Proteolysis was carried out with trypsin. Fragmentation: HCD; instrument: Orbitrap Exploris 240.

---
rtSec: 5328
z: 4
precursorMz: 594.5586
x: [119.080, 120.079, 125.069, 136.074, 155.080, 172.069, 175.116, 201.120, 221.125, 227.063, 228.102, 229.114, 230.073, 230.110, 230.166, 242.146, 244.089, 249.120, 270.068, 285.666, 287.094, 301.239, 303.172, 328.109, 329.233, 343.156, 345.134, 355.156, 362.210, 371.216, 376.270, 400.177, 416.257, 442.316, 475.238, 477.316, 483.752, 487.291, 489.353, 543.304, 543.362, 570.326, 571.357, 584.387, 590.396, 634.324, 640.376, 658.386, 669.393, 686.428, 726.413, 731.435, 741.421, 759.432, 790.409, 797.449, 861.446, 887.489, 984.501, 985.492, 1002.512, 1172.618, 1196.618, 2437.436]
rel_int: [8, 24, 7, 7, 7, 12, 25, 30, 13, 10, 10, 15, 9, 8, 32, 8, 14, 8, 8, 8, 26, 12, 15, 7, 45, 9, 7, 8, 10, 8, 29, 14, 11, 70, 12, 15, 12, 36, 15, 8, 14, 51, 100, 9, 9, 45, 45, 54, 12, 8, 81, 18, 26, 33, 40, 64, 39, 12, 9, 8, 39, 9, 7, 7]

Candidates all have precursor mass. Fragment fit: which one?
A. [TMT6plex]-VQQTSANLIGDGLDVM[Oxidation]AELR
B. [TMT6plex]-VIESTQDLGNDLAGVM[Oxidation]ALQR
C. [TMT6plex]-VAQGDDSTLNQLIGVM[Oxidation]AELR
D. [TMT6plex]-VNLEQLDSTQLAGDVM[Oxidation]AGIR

The answer is B. Totals of matched b and y ions: 2 for A, 15 for B, 2 for C and 3 for D.

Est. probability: 99%
Assigned peaks:
- y1, 175.116
- y2, 303.172
- y3, 416.257
- y4, 487.291
- y5, 634.324
- y7, 790.409
- y8, 861.446
- b1, 329.233
- b2, 442.316
- b3, 571.357
- b4, 658.386
- b5, 759.432
- b6, 887.489
- b7, 1002.512
- b9, 1172.618
- y5-CH4SO, 570.326
- y6-CH4SO, 669.393
- y7-CH4SO, 726.413
- y8-CH4SO, 797.449
- y12-CH4SO, 1196.618
- b4-H2O, 640.376
- b5-H2O, 741.421
- b7-H2O, 984.501
- b7-NH3, 985.492
- a1, 301.239
- a3, 543.362
- a5, 731.435
- GN internal, 172.069
- DL-CO internal, 201.120
- DL internal, 229.114
- ND internal, 230.073
- TQ internal, 230.110
- LQ internal, 242.146
- QD internal, 244.089
- GND internal, 287.094
- NDL internal, 343.156
- TQD internal, 345.134
- DLGN internal, 400.177
- tag ion, 230.166